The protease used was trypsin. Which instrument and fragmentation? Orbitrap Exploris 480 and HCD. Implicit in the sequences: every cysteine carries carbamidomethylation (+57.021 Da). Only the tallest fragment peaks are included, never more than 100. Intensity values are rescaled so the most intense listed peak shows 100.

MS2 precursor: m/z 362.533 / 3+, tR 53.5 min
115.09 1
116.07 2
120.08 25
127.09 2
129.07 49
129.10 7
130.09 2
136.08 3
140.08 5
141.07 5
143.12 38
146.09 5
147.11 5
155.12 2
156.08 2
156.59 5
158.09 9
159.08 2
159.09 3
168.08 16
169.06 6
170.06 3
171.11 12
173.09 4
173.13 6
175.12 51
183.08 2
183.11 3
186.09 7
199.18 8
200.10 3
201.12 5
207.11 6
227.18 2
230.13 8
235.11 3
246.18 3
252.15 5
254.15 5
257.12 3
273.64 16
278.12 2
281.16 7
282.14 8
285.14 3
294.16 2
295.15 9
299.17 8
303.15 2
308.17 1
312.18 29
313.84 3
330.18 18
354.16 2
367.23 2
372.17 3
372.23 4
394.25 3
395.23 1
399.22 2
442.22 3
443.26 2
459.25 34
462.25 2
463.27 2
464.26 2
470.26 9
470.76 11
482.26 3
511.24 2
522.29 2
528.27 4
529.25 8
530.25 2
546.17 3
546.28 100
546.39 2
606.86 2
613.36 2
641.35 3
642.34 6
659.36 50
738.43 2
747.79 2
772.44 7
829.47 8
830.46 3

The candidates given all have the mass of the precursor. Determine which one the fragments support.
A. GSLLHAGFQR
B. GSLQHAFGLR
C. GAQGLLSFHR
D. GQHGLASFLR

The answer is C.

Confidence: 99%
Assignments: y1 = 175.12; y2 = 312.18; y2++ = 156.59; y3 = 459.25; y3++ = 230.13; y4 = 546.28; y4++ = 273.64; y5 = 659.36; y5++ = 330.18; y6 = 772.44; y7 = 829.47; b2 = 129.07; b3 = 257.12; y1-NH3 = 158.09; y2-NH3 = 295.15; y3-NH3 = 442.22; y4-H2O = 528.27; y4-NH3 = 529.25; y5-H2O = 641.35; y5-NH3 = 642.34; y8-H2O++ = 470.26; internal GL-CO = 143.12; internal GL = 171.11; internal LS-CO = 173.13; internal LS-H2O = 183.11; internal QG = 186.09; internal LL-CO = 199.18; internal AQ = 200.10; internal LS = 201.12; internal SF-CO = 207.11; internal LL = 227.18; internal SF = 235.11; internal FH = 285.14; internal QGL = 299.17; Imm-F = 120.08; y8-H2O++ iso1 = 470.76